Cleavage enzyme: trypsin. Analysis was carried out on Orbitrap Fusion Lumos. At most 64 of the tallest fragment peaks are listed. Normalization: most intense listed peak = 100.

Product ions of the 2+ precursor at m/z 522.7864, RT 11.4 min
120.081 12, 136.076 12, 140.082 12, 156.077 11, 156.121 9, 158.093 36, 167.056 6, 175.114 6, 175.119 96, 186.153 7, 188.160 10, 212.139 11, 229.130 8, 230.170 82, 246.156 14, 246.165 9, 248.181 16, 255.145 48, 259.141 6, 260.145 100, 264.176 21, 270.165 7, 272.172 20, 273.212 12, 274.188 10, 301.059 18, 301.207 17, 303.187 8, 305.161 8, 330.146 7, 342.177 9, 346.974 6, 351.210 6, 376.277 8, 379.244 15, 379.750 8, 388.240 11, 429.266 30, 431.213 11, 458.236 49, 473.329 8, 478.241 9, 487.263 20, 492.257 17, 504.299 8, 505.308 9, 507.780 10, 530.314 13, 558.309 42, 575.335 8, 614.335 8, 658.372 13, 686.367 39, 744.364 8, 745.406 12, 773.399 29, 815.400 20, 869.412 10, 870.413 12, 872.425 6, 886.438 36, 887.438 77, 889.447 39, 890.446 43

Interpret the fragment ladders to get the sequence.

The precursor ion at m/z 522.7864 carries charge 2+, so its neutral mass is 1043.558 Da.

We read the y series from the C-terminus, starting from water plus a proton (19.018):
y1 175.119: +156.101 = R
y2 272.172: +97.053 = P
y4 487.263: +215.091 = possibly N + T, or Q + S
y6 744.364: +257.101 = possibly A + W, or C(+57.02) + P, or E + Q
Difference between MH+ and the last y ion: 300.20 = A with the terminal +229.16

The b series goes from the N-terminus, and its starting value is a proton (1.007):
b1 301.207: +300.200 = A with the terminal +229.16
b2 429.266: +128.059 = Q
b3 558.309: +129.043 = E
b4 686.367: +128.058 = Q
b5 773.399: +87.032 = S
How far from the last b ion to MH+ minus water? 253.16 = possibly P + R

With a calculated mass of 1043.556 Da, [TMT6plex]-AQEQSPR is the matched peptide.

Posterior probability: 0.99
Assigned peaks: 158.093 = y1-NH3, 175.119 = y1, 230.170 = tag ion, 255.145 = y2-NH3, 272.172 = y2, 273.212 = a1, 301.207 = b1, 342.177 = y3-NH3, 429.266 = b2, 487.263 = y4, 530.314 = a3, 558.309 = b3, 658.372 = a4, 686.367 = b4, 744.364 = y6, 745.406 = a5, 773.399 = b5